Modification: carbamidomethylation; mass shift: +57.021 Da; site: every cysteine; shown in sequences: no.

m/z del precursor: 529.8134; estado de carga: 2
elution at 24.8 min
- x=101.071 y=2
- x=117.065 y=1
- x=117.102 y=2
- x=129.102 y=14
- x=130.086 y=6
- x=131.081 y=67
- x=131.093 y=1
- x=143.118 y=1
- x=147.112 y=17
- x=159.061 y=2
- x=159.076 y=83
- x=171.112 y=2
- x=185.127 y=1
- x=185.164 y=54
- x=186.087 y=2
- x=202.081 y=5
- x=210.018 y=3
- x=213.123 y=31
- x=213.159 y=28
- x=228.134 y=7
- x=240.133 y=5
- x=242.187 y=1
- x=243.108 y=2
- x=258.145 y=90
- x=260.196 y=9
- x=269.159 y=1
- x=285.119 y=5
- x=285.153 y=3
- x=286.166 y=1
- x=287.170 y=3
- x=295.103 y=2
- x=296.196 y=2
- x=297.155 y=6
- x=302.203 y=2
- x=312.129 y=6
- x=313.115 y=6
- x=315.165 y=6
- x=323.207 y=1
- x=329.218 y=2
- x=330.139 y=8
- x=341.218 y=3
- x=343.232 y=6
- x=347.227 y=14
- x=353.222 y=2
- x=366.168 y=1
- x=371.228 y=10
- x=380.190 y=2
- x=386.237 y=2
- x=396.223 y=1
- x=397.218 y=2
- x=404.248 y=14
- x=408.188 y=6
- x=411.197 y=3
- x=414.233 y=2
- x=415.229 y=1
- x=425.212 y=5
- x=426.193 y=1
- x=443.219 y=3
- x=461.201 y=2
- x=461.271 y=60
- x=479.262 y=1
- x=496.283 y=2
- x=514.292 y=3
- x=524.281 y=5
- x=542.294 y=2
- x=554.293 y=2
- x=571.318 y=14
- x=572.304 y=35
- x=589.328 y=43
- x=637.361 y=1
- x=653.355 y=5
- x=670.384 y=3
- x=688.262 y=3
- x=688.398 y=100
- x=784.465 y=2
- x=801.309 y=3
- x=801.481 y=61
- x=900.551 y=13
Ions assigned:
101.071  Imm-Q
129.102  y1-H2O
130.086  y1-NH3
131.081  a2
143.118  int AV-CO
147.112  y1
159.076  b2
171.112  int AV
185.164  int VI-CO
186.087  int QG
202.081  int GGS
213.159  int VI
228.134  int VQ
240.133  b3-H2O
242.187  y2-H2O
243.108  int QGG
258.145  b3
260.196  y2
285.153  int VQG
286.166  y6-H2O 2+
315.165  int GGSL
329.218  y3-H2O
330.139  int QGGS
341.218  int IVQ
343.232  a4
347.227  y3
353.222  b4-H2O
371.228  b4
386.237  y4-H2O
404.248  y4
461.271  y5
571.318  y6-H2O
572.304  y6-NH3
589.328  y6
637.361  b7-H2O
670.384  y7-H2O
688.398  y7
801.481  y8
900.551  y9
Possible peptides:
1. SAVIVQGGSLK - 99%
Calculated mass: 1057.6132 Da | Precursor mass error: -0.9 ppm | Explained intensity: 86% | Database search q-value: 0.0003 | Species: Phaeodactylum tricornutum

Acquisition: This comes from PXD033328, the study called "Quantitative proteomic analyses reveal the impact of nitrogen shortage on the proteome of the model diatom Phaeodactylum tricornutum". Sample from Phaeodactylum tricornutum. Recorded for this sample: strain: Pt1 CCMP2561; material: cells; time: 7 days. Peptides were generated by digestion with trypsin. Fragment spectra were generated by HCD and measured on Q Exactive HF.